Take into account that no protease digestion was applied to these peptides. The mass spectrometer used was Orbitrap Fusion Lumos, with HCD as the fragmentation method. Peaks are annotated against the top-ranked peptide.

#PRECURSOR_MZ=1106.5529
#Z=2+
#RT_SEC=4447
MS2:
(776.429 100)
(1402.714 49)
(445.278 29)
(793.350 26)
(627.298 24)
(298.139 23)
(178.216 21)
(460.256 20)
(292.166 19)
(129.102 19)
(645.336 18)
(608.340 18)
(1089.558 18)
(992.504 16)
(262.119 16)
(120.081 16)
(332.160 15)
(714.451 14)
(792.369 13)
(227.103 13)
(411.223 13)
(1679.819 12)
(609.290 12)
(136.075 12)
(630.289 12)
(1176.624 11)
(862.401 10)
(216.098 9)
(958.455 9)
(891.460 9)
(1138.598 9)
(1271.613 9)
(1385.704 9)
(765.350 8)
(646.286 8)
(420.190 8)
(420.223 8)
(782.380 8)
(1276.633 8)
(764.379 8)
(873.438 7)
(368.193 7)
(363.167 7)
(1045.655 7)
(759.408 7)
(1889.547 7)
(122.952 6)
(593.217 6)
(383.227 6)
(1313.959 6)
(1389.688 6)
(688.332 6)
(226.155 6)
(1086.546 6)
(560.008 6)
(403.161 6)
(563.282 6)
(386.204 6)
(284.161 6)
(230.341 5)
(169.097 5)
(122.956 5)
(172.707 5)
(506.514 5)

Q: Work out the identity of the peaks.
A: 776.429 is y7; 1402.714 is y13; 445.278 is y4; 793.350 is b8-NH3; 627.298 is internal PEAITD; 298.139 is internal PEA; 460.256 is internal PAYK; 292.166 is internal YK; 645.336 is internal PAYKGQ; 608.340 is y5; 992.504 is y9; 262.119 is b2; 120.081 is Imm-F; 332.160 is internal PAY; 792.369 is b8-H2O; 227.103 is internal PE; 411.223 is internal PEAI; 1679.819 is y16; 136.075 is Imm-Y; 630.289 is b7-NH3; 1176.624 is y11; 216.098 is internal NT; 891.460 is y8; 1385.704 is y13-NH3; 420.190 is b4; 420.223 is internal AYKG; 873.438 is y8-H2O; 363.167 is b3; 759.408 is y7-NH3; 403.161 is b4-NH3; 386.204 is internal NTGL; 169.097 is internal PA

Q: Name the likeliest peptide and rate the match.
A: FNTGLGGYPEAITDPAYKGQI - 0.99

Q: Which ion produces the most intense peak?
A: The m/z 776.429 peak is y7, meaning the last 7 residues (PAYKGQI), charge 1+.

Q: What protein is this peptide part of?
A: Carbamoyl-phosphate synthase [ammonia], mitochondrial (CPS1, P31327), residues 73 to 93.